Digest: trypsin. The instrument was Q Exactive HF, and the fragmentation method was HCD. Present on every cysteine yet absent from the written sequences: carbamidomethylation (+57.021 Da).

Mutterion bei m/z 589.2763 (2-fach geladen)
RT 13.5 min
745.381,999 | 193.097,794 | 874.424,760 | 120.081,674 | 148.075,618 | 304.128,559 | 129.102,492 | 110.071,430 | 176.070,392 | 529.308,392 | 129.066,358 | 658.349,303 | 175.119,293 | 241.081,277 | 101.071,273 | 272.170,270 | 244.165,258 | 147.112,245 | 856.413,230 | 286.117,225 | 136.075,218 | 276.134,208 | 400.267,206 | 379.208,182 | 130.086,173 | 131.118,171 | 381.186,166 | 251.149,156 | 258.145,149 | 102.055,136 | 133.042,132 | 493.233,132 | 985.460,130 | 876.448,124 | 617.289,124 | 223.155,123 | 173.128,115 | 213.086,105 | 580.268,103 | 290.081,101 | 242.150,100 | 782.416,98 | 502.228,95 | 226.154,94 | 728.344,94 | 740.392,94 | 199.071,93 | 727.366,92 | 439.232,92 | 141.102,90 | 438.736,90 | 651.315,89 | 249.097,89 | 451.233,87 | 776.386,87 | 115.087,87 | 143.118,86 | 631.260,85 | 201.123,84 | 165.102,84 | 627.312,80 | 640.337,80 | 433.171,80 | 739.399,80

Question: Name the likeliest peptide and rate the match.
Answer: (+27.99)-FQESEERPK [strong]

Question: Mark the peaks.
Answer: 147.112 y1, 244.165 y2, 400.267 y3, 529.308 y4, 658.349 y5, 745.381 y6, 874.424 y7, 176.070 b1, 304.128 b2, 433.171 b3, 129.102 y1-H2O, 130.086 y1-NH3, 226.154 y2-H2O, 640.337 y5-H2O, 727.366 y6-H2O, 856.413 y7-H2O, 985.460 y8-NH3, 493.233 y8-NH3++, 286.117 b2-H2O, 148.075 a1, 276.134 a2, 580.268 precursor-H2O++, 502.228 int SEER, 101.071 immonium Q, 102.055 immonium E, 120.081 immonium F

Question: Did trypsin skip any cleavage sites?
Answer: No site was missed.